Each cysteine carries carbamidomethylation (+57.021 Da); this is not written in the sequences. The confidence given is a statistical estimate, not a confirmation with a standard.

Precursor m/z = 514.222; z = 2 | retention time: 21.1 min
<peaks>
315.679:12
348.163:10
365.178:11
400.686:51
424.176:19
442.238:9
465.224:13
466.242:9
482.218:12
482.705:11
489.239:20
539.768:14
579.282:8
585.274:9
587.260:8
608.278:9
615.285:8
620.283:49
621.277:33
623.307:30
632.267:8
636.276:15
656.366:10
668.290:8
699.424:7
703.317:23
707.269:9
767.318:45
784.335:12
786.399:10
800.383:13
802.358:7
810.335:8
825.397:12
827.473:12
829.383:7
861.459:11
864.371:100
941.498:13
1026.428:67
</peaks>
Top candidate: YPMM(ox)NAER
Match confidence: tentative
Competing matches: YPM(ox)MNAER - tentative
Neutral mass: 1026.429 Da
Matched peaks, taking the likeliest candidate:
424.176	y7-NH3^2+
482.218	parent-CH4SO^2+
489.239	y4
636.276	y5
703.317	y6-CH4SO
767.318	y6
864.371	y7

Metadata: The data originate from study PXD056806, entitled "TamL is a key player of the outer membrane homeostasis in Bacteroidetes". Source organism: Flavobacterium johnsoniae. Sample conditions: medium: CYE medium. Proteolytic enzyme: trypsin. Data were collected on timsTOF Pro.